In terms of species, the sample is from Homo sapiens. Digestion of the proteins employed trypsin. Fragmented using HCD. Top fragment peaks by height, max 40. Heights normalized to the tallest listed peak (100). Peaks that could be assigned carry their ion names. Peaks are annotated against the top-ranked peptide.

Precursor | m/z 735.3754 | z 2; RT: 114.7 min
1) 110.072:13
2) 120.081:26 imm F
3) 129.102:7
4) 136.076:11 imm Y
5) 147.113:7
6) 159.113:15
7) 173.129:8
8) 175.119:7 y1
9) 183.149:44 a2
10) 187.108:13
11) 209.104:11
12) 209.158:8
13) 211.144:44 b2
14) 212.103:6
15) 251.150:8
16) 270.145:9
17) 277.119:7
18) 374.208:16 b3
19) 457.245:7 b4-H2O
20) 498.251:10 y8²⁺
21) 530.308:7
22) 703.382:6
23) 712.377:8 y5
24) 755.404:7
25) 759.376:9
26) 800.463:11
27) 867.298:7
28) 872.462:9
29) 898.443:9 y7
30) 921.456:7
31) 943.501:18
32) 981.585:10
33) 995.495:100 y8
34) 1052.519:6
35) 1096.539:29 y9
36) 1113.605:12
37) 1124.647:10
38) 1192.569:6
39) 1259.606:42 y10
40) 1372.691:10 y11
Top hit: PLYTPGQ(+0.98)QVYFR
Confidence: 95%
Mods: deamidation on Q7
Calculated mass: 1468.7351 Da
Mass error: +0.8 ppm
Backbone bonds with an ion: 7 of 11
Protein: Alpha-2-macroglobulin-like protein 1 (A2ML1, A8K2U0)
Protein positions: 129-140
Order not fixed by the main ion series: G6-Q7, Q8-F11